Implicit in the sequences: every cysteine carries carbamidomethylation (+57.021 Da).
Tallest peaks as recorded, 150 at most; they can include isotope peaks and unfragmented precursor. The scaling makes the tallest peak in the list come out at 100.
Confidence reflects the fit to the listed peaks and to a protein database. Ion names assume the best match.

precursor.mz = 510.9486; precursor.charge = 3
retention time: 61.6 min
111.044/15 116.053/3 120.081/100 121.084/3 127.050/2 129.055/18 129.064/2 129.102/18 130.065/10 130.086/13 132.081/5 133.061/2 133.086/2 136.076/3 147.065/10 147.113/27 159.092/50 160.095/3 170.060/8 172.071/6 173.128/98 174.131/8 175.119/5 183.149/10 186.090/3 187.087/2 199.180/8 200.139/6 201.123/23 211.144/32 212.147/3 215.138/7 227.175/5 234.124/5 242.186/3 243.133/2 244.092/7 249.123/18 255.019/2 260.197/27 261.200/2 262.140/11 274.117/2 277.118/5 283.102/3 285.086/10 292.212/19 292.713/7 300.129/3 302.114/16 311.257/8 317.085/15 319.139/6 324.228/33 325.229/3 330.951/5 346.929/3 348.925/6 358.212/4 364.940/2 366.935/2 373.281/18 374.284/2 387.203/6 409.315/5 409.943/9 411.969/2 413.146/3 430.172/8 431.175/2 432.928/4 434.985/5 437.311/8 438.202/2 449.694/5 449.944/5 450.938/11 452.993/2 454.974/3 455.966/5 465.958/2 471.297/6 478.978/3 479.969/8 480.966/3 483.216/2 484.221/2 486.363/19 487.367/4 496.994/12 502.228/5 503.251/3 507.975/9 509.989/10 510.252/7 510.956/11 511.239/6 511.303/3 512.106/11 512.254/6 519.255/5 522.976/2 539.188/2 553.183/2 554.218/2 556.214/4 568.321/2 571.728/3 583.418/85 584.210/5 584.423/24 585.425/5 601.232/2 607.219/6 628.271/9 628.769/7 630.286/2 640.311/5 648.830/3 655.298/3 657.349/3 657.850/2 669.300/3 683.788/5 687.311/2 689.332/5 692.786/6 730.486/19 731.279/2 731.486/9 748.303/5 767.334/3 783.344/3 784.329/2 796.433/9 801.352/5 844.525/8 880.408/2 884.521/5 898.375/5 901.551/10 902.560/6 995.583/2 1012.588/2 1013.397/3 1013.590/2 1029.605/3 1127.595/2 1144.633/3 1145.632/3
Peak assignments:
y(1): 147.113
y(2): 260.197
y(3): 373.281
y(4): 486.363
y(5): 583.418
y(5)^2: 292.212
y(6): 730.486
y(7): 844.525
y(8): 901.551
y(9): 1029.605
y(10): 1144.633
b(2): 201.123
b(3): 387.203
b(4): 502.228
b(5): 630.286
b(6): 687.311
b(7): 801.352
y(1)-H2O: 129.102
y(1)-NH3: 130.086
y(2)-H2O: 242.186
y(8)-NH3: 884.521
y(9)-NH3: 1012.588
y(11)-NH3^2: 657.349
b(6)-H2O: 669.300
b(7)-H2O: 783.344
b(7)-NH3: 784.329
a(2): 173.128
int GN: 172.071
int PL-CO: 183.149
int LI-CO: 199.180
int PL: 211.144
int LI: 227.175
int DQ: 244.092
int WD-CO: 274.117
int QGN: 300.129
int WD: 302.114
int GNF: 319.139
int PLI: 324.228
int FPL: 358.212
int WDQ: 430.172
int PLII: 437.311
int FPLI: 471.297
imm F: 120.081
imm W: 159.092
imm F M+1: 121.084
imm W M+1: 160.095
a(2) M+1: 174.131
int PL M+1: 212.147
y(2) M+1: 261.200
y(5)^2 M+1: 292.713
int PLI M+1: 325.229
y(3) M+1: 374.284
int WDQ M+1: 431.175
y(4) M+1: 487.367
y(5) M+1: 584.423
y(5) M+2: 585.425
y(11)-NH3^2 M+1: 657.850
y(6) M+1: 731.486
y(8) M+1: 902.560
y(9)-NH3 M+1: 1013.590
y(10) M+1: 1145.632
Interpretation: SLWDQGNFPLIIK - very strong
Calculated monoisotopic mass: 1529.8242 Da
Bonds covered: 11 of 12
Species: Homo sapiens
Measured neutral mass: 1529.824 Da

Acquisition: The sample was sourced from Homo sapiens. Proteins were subjected to digestion with trypsin. Tandem mass spectra were obtained by HCD.